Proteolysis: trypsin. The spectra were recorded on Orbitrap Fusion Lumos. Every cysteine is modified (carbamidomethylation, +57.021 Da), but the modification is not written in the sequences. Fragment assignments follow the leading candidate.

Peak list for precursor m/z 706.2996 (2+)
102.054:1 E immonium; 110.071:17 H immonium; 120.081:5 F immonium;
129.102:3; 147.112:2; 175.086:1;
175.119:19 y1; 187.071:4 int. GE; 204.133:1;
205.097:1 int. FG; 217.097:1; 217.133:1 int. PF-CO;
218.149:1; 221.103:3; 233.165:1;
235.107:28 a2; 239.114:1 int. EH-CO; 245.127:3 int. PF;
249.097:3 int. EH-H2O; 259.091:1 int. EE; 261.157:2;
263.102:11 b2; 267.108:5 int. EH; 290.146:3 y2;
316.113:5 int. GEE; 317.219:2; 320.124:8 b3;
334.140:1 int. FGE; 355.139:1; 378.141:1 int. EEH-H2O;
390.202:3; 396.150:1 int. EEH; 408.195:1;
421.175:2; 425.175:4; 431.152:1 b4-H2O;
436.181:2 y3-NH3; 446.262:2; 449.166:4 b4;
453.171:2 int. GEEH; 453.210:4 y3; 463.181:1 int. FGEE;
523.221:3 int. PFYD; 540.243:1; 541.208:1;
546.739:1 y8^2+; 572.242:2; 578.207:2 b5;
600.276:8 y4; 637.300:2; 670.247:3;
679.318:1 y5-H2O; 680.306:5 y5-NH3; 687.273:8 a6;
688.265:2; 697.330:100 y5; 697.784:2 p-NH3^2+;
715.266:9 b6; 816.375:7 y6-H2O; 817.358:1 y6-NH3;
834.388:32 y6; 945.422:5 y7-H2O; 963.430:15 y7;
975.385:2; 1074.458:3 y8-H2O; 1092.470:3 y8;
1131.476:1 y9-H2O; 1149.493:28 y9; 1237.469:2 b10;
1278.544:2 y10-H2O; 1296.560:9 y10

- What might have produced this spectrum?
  {"DFGEEHPFYDR": "99%"}

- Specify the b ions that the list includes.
  b2, b3, b4, b5, b6 and b10.

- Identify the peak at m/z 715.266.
  m/z 715.266 is labelled b6, which refers to the first 6 residues (DFGEEH), charge 1+.

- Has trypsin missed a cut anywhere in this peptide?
  No missed cleavages.